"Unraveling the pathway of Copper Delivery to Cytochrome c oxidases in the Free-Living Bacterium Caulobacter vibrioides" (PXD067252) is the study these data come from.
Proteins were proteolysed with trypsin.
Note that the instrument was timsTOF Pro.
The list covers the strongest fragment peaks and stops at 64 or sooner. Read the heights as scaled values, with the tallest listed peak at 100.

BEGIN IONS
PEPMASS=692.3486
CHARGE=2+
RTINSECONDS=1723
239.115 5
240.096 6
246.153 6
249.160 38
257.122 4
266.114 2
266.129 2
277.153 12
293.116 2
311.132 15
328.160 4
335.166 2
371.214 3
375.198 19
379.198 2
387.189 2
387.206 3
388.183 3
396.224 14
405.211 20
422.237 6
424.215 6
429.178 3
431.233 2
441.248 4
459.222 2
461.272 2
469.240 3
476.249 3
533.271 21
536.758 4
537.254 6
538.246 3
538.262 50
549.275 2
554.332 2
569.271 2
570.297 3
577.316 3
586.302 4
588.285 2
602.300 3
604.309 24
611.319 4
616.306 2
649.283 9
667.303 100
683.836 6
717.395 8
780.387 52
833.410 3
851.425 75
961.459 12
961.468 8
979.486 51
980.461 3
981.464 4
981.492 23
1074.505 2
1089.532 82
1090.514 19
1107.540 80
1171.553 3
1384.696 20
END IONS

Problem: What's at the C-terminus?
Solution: Arginine, i.e. R.

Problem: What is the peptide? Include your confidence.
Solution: YIQQAIEYEAR (99%)

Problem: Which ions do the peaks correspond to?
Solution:
- 246.153: y2
- 375.198: y3
- 538.262: y4
- 667.303: y5
- 780.387: y6
- 851.425: y7
- 979.486: y8
- 1107.540: y9
- 277.153: b2
- 405.211: b3
- 533.271: b4
- 604.309: b5
- 717.395: b6
- 833.410: y7-H2O
- 961.468: y8-H2O
- 1089.532: y9-H2O
- 1090.514: y9-NH3
- 602.300: y10-NH3^2+
- 387.206: b3-H2O
- 388.183: b3-NH3
- 586.302: b5-H2O
- 249.160: a2
- 683.836: precursor-NH3^2+
- 257.122: int(QQ)
- 328.160: int(QQA)
- 441.248: int(IQQA)

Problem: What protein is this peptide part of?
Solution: Aspartyl/glutamyl-tRNA(Asn/Gln) amidotransferase subunit B (gatB, Q9A5L1), residues 244 to 254.

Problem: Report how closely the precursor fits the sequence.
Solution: Theoretical m/z 692.3488; mass error -0.3 ppm.